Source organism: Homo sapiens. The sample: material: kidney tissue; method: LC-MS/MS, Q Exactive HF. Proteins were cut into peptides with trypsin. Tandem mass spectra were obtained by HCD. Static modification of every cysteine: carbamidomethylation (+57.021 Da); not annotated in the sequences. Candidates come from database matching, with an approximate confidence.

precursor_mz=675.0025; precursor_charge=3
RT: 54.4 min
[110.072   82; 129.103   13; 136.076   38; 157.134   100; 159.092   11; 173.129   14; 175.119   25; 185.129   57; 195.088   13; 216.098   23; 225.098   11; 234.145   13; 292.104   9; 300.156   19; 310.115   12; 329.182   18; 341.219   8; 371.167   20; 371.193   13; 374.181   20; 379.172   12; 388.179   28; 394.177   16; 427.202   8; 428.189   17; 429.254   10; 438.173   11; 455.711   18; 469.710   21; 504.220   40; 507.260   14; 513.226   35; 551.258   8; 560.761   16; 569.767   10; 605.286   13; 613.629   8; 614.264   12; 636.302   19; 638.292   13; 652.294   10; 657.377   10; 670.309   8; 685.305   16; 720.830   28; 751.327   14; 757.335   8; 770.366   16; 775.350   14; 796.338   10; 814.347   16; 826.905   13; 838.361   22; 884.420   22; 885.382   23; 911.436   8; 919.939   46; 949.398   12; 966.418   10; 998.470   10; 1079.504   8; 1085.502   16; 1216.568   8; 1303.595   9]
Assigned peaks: 157.134 a2 | 110.072 imm H | 185.129 b2 | 919.939 y16++ | 720.830 y12++ | 216.098 internal-QS | 838.361 y7 | 884.420 y15++ | 300.156 internal-LAD | 636.302 y5 | 329.182 internal-IQS | 770.366 y13++ | 394.177 y3 | 507.260 y4 | 751.327 y6 | 234.145 y2 | 129.103 y1-H2O | 371.193 b4 | 826.905 y14++ | 949.398 y8-NH3 | 225.098 internal-HS | 652.294 y11++ | 966.418 y8 | 1303.595 y11 | 1216.568 y10 | 1079.504 y9 | 613.629 y16+++
Rank 1: ALADLVHSHIQSN[+0.9840]ELCSK (0.99)
Theoretical neutral mass: 2021.9840 Da
Mass error: +0.8 ppm
Explained intensity: 52%
Cleavages seen: 15 of 17
Protein match: Ferrochelatase, mitochondrial (FECH, P22830)
Residues: 380-397